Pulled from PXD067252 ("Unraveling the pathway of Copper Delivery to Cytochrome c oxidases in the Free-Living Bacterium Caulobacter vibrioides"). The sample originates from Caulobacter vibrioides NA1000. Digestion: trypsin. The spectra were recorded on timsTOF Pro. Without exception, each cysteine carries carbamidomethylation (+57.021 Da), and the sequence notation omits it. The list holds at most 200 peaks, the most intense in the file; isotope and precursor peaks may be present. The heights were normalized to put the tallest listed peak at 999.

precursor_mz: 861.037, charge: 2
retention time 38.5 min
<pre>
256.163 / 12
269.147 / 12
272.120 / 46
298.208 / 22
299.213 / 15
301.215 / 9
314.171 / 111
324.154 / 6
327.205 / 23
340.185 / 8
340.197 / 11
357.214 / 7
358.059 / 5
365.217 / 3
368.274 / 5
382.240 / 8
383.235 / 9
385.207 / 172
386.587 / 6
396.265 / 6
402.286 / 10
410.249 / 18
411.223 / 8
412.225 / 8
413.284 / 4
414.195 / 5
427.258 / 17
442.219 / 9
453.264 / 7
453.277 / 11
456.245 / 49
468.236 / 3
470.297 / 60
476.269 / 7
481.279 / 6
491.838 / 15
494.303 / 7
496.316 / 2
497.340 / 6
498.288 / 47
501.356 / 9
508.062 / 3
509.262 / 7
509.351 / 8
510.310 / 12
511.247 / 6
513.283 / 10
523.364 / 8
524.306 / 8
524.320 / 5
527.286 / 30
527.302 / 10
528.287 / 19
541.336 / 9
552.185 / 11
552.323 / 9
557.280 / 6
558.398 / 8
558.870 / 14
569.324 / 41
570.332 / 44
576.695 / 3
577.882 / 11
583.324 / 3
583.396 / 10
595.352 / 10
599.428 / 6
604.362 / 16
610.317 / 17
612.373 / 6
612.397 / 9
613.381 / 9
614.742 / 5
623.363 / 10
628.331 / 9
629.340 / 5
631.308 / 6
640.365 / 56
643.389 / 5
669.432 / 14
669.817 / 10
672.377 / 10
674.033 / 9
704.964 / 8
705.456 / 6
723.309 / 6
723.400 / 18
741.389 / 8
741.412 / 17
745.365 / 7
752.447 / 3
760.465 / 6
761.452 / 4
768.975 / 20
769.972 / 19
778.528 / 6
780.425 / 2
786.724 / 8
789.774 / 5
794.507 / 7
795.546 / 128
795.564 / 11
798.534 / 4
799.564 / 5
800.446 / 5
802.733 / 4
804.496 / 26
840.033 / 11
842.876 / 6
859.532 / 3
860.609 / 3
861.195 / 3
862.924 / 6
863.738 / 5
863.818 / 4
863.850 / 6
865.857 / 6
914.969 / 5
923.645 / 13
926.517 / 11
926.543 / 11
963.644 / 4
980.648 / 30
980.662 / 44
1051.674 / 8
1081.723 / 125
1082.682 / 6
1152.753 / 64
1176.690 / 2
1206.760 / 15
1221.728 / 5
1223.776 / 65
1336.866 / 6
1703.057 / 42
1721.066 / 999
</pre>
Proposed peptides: {"LAEAIAATGKPVVVLLR": 0.99}
Modified residues: none
Formula: C79H141N21O21
Bonds covered: 12 of 16
Organism: Caulobacter vibrioides
Neutral mass: 1720.059 Da
Residues whose order the peaks leave open: P11-V12, V14-R17
Assignments: 314.171 -> b_3 | 327.205 -> internal-AIAA | 357.214 -> a_4 | 385.207 -> b_4 | 470.297 -> a_5 | 498.288 -> b_5 | 541.336 -> a_6 | 569.324 -> b_6 | 599.428 -> y_5 | 612.373 -> a_7 | 612.397 -> y_12^2 | 640.365 -> b_7 | 723.400 -> b_8-18 | 741.412 -> b_8 | 760.465 -> y_15-17^2 | 768.975 -> y_15^2 | 778.528 -> y_7-17 | 780.425 -> b_9-18 | 795.546 -> y_7 | 804.496 -> y_16^2 | 923.645 -> y_8 | 926.543 -> b_10 | 963.644 -> y_9-17 | 980.662 -> y_9 | 1081.723 -> y_10 | 1152.753 -> y_11 | 1206.760 -> y_12-17 | 1221.728 -> b_13 | 1223.776 -> y_12 | 1336.866 -> y_13 | 1721.066 -> precursor